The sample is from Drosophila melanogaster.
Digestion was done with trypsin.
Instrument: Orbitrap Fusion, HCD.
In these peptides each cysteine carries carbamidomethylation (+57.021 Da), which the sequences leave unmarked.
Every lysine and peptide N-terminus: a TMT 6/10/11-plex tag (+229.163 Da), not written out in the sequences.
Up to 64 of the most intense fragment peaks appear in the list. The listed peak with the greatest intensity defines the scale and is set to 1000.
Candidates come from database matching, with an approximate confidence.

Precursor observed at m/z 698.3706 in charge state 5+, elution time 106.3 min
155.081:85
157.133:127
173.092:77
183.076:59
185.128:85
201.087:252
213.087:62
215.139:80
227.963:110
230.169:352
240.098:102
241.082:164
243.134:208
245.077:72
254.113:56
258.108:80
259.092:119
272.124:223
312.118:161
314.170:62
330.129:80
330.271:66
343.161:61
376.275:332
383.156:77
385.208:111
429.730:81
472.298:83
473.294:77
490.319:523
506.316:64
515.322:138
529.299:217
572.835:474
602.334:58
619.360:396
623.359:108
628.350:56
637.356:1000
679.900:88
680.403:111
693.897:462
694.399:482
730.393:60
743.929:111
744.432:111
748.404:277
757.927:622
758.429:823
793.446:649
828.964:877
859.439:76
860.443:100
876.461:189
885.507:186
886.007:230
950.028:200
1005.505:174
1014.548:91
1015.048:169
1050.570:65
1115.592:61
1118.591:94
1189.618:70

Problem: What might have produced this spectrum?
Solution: LEAEKDELQAALEEAEAALEQEENK, 99%

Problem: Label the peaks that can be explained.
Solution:
mz,ion
376.275,y1
490.319,y2
619.360,y3
748.404,y4
876.461,y5
1005.505,y6
1118.591,y7
1189.618,y8
472.298,b2
515.322,b5^2+
572.835,b6^2+
637.356,b7^2+
693.897,b8^2+
757.927,b9^2+
793.446,b10^2+
828.964,b11^2+
885.507,b12^2+
950.028,b13^2+
1014.548,b14^2+
473.294,y2-17
602.334,y3-17
730.393,y4-18
859.439,y5-17
429.730,y5-18^2+
506.316,b5-18^2+
628.350,b7-18^2+
157.133,internal AL-28
173.092,internal EA-28
183.076,internal EA-18
185.128,internal AL
201.087,internal EA
215.139,internal EL-28
240.098,internal EQ-18
241.082,internal EE-18
243.134,internal EL
245.077,internal DE
254.113,internal AEA-18
258.108,internal EQ
259.092,internal EE
272.124,internal AEA
312.118,internal EAE-18
314.170,internal ALE
330.129,internal EAE
343.161,internal AEAA
385.208,internal AALE
230.169,whole tag
694.399,b8^2+ M+1
758.429,b9^2+ M+1
886.007,b12^2+ M+1
1015.048,b14^2+ M+1

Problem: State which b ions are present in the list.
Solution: b2, b5, b6, b7, b8, b9, b10, b11, b12, b13 and b14.

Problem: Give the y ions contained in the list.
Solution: y1, y2, y3, y4, y5, y6, y7 and y8.

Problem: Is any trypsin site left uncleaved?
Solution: 1 missed: after K5.